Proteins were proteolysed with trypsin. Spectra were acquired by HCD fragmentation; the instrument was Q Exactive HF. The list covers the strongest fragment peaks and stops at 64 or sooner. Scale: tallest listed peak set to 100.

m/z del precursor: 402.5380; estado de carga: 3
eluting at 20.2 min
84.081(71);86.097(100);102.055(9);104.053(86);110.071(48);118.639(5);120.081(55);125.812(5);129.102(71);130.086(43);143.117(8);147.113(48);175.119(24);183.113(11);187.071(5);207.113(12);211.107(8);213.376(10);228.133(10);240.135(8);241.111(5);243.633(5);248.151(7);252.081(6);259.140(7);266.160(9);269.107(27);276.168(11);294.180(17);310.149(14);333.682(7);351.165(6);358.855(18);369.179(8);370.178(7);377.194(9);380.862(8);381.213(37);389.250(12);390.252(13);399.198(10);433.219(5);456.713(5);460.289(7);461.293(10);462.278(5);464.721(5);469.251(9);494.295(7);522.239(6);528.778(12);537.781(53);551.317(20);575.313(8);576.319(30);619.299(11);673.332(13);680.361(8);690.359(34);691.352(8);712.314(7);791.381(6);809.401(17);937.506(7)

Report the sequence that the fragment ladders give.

With a charge of 3+, the precursor at m/z 402.5380 amounts to 1204.592 Da as a neutral molecule.

The y ladder begins at 19.018 (water plus a proton) and is read from the C-terminus:
y1 147.113: +128.095 = K
y2 294.180: +147.067 = F
y3 381.213: +87.033 = S
y4 494.295: +113.082 = L/I
y5 551.317: +57.022 = G
y6 680.361: +129.044 = E
y7 809.401: +129.040 = E
y8 937.506: +128.105 = K
Gap from the last y ion to MH+: 268.09 = a gap that could be H + M

Stepping through the b ions from the N-terminus, beginning from a proton (1.007):
b2 269.107: +268.100 = a gap that could be H + M
b 712.314: +443.207 = an unresolved gap

These steps get as far as [268.100 Da]KEEGLSFK, leaving the gaps open. Any L could be I.

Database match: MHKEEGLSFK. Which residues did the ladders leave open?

- MH: calculated 268.099, observed 268.100
Peptide mass: 1204.591 Da (calculated).

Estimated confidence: 99%
Fragment annotation: 84.081 [Imm-K-NH3]; 86.097 [Imm-L/I]; 102.055 [Imm-E]; 104.053 [Imm-M]; 110.071 [Imm-H]; 120.081 [Imm-F]; 129.102 [y1-H2O]; 130.086 [y1-NH3]; 147.113 [y1]; 187.071 [internal EG]; 241.111 [a2]; 266.160 [internal HK]; 269.107 [b2]; 276.168 [y2-H2O]; 294.180 [y2]; 358.855 [y9^3]; 381.213 [y3]; 456.713 [b8^2]; 469.251 [y8^2]; 494.295 [y4]; 528.778 [y9-H2O^2]; 537.781 [y9^2]; 551.317 [y5]; 680.361 [y6]; 712.314 [b6]; 791.381 [y7-H2O]; 809.401 [y7]; 937.506 [y8]